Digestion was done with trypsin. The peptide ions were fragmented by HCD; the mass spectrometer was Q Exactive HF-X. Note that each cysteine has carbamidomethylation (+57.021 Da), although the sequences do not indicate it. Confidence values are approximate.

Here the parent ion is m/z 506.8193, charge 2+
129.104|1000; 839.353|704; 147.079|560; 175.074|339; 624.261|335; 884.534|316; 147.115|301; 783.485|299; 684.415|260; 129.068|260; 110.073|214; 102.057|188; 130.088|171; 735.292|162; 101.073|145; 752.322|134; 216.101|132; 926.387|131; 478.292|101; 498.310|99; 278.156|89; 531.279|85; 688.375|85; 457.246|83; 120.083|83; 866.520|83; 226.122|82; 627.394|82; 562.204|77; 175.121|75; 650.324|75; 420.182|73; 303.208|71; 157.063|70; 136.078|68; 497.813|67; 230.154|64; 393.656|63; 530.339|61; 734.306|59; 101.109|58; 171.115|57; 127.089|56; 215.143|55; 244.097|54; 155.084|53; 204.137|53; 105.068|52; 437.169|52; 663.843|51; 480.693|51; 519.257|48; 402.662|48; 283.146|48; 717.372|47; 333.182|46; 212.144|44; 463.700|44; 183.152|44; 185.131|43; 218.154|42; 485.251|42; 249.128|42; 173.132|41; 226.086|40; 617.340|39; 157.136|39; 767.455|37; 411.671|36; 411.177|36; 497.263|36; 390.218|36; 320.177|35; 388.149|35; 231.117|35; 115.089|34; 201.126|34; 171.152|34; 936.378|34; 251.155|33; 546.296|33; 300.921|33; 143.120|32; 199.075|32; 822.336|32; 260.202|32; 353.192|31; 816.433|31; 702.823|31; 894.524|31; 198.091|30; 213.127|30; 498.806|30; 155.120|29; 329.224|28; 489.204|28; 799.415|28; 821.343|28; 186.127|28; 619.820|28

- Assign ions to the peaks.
  147.115: y1 +K
303.208: y3 +GV
530.339: y5 +NI
627.394: y6 +P
684.415: y7 +G
783.485: y8 +V
884.534: y9 +T
230.154: b2 +KT
329.224: b3 +V
767.455: b8
866.520: b9 +V
129.104: y1-H2O
130.088: y1-NH3
212.144: b2-H2O
213.127: b2-NH3
101.109: a1
497.813: prec-H2O(2+)
498.310: prec-NH3(2+)

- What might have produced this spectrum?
  KTVGPNIGVK (confidence 99%)

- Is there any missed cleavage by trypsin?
  The missed-cleavage count is 1, with no cut after K1.